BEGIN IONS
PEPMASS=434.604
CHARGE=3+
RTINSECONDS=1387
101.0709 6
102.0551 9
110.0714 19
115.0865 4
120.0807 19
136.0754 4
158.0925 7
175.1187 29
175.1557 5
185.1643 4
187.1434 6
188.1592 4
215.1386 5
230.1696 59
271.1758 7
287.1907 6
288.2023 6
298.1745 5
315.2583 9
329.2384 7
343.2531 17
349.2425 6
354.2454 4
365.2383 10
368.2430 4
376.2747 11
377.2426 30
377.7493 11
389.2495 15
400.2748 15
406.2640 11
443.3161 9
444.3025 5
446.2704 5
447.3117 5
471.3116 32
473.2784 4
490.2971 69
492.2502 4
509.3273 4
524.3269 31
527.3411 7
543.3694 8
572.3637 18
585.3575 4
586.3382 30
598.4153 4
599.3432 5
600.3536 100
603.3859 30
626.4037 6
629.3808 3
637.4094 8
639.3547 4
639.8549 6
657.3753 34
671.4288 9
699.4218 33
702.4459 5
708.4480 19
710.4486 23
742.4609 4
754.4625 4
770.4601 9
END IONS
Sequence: (tmt)-LGAEVITTIR, probability 0.99
Modified residues: a TMT 6/10/11-plex tag on the N-terminus
Formula: C55[13C]4H105N14[15N]O17
Explained intensity: 53%
Cleavages seen: 9 of 9
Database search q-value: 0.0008
Taxon: Qipengyuania flava
Residues whose order the peaks leave open: none
Interpreted peaks:
| m/z | ion |
|---|---|
| 175.12 | y1 |
| 288.20 | y2 |
| 389.25 | y3 |
| 490.30 | y4 |
| 603.39 | y5 |
| 702.45 | y6 |
| 343.25 | b1 |
| 400.27 | b2 |
| 471.31 | b3 |
| 600.35 | b4 |
| 699.42 | b5 |
| 158.09 | y1-NH3 |
| 271.18 | y2-NH3 |
| 315.26 | a1 |
| 443.32 | a3 |
| 671.43 | a5 |
| 187.14 | internal-IT-CO |
| 215.14 | internal-IT |
| 102.06 | immonium E |
| 230.17 | cleaved tag |

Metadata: Source organism: Qipengyuania flava. Proteolysis was carried out with trypsin. For these measurements the instrument was Q Exactive Plus and fragmentation was done by HCD.